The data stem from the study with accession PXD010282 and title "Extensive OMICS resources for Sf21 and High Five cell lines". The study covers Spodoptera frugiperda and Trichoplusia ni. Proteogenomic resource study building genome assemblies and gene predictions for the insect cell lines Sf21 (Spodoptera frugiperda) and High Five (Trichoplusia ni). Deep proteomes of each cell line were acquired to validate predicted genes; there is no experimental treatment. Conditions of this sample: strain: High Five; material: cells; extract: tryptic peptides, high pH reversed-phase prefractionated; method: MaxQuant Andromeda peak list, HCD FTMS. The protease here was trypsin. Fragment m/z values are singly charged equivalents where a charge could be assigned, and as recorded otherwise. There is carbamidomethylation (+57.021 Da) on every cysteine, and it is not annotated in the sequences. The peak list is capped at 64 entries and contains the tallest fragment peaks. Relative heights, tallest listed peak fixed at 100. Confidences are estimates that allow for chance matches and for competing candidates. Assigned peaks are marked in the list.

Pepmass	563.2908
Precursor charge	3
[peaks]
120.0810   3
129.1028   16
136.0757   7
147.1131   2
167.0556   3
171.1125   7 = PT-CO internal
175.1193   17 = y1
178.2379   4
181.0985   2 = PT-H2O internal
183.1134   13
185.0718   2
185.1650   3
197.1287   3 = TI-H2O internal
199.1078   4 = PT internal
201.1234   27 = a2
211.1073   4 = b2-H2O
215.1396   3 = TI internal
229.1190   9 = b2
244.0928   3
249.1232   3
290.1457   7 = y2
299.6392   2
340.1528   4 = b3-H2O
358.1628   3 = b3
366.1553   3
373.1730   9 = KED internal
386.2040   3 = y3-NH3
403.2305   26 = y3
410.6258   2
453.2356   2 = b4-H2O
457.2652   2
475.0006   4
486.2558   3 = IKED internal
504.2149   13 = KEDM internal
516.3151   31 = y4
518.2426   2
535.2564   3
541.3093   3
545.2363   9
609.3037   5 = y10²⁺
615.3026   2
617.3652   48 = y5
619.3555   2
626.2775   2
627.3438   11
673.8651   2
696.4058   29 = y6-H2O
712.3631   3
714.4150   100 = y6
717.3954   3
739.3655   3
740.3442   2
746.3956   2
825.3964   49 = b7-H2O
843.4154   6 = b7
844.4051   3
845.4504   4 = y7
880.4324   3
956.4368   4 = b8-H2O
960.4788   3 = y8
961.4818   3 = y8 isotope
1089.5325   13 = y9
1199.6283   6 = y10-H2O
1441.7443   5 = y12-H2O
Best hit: EVEIKEDMPTILDR
Assignment confidence: 99%
Calculated monoisotopic mass: 1686.8498 Da; Precursor error: +0.4 ppm; Backbone bonds with an ion: 12 of 13; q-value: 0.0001; Order not fixed by the main ion series: E1-V2